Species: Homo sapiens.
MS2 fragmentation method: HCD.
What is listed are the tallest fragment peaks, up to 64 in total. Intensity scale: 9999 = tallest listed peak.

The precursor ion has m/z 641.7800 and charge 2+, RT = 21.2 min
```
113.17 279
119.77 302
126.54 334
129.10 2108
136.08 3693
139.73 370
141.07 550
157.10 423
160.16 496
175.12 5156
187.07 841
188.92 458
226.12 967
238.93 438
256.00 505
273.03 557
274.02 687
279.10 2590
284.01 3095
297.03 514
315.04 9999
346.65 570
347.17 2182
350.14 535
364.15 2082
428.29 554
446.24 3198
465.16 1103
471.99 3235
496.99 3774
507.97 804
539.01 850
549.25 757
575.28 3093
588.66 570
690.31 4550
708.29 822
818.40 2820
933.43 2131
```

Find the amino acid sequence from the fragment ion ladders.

For precursor m/z 641.7800 and charge 2+: neutral mass 1281.545 Da.

y ions read from the C-terminal end; the starting point is water plus a proton (19.018):
y1 175.12: +156.10 = R
y3 347.17: +172.05 = a gap consistent with D + G
y4 446.24: +99.07 = V
y5 575.28: +129.04 = E
y6 690.31: +115.03 = D
y7 818.40: +128.09 = K
y8 933.43: +115.03 = D
Difference between MH+ and the last y ion: 349.12 = a gap consistent with W + Y

Reading from the N-terminal end, the b series starts at a proton (1.007):
b ion 187.07: +186.06 = a gap consistent with W, or A + D, or E + G
b ion 350.14: +163.07 = Y
b ion 465.16: +115.02 = D
b ion 708.29: +243.13 = a gap consistent with D + K, or R + S

The steps fix [186.06 Da]YDKDEV[172.05 Da]R, where a mass stands for residues that they leave open.

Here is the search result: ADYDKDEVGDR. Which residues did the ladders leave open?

AD accounts for the 186.06 gap (calc. 186.064).
GD accounts for the 172.05 gap (calc. 172.048).
Calculated mass 1281.547 Da; observed 1281.545 Da.

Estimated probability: 0.99
Assignments:
175.12 → y1
690.31 → y6
136.08 → immonium Y
446.24 → y4
575.28 → y5
818.40 → y7
279.10 → int. DY
347.17 → y3
933.43 → y8
129.10 → int. VG-CO
465.16 → b4
187.07 → b2
708.29 → b6
350.14 → b3
157.10 → int. VG